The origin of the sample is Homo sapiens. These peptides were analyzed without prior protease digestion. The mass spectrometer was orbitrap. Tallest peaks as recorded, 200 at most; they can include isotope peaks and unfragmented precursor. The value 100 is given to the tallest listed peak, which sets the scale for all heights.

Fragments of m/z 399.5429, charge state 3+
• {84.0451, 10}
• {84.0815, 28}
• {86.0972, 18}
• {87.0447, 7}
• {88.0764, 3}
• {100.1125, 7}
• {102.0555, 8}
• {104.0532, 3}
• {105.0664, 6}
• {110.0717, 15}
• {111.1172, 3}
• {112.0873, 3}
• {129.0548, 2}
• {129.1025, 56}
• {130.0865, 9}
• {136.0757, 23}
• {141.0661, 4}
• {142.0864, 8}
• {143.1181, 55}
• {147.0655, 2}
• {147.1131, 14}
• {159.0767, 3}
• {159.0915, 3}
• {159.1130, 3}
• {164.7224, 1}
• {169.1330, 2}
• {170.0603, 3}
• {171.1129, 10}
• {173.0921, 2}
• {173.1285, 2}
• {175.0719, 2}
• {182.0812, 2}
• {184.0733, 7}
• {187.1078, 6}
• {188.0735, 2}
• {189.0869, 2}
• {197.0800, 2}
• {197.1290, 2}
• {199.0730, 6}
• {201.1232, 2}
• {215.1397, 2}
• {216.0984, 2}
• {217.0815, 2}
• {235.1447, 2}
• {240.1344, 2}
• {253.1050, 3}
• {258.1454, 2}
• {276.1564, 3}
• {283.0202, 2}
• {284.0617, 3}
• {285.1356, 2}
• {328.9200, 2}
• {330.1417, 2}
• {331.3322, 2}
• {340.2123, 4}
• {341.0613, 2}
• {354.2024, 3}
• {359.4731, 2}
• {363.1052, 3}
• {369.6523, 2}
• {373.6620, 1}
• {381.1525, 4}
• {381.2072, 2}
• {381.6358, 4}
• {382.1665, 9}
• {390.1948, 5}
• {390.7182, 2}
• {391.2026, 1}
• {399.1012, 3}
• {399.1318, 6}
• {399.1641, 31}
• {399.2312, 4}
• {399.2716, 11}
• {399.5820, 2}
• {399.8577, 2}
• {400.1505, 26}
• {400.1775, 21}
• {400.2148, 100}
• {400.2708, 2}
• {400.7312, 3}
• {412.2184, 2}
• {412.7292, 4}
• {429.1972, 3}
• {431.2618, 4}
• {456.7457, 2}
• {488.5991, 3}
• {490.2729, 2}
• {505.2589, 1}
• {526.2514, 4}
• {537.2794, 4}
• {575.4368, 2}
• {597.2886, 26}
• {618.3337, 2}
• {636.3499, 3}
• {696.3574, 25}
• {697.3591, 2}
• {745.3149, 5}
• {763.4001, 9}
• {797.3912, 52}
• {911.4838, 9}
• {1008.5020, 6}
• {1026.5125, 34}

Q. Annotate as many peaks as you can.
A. 84.05: imm(E-H2O), 84.08: imm(K-NH3), 102.06: imm(E), 129.10: y1-H2O, 130.09: y1-NH3, 136.08: imm(Y), 143.12: a2, 147.11: y1, 171.11: b2, 258.15: a3, 276.16: y2, 412.73: y7²⁺, 526.25: y4, 597.29: y5, 696.36: y6, 697.36: y6+i, 911.48: y8, 1008.50: y9-H2O, 1026.51: y9

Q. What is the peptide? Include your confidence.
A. AVDSKVASYEK
Confidence: 99%

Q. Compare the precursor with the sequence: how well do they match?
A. The theoretical value, m/z 399.5434, yields a relative error of -1.3 ppm.

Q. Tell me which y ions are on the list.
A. y1, y2, y4, y5, y6, y7, y8 and y9.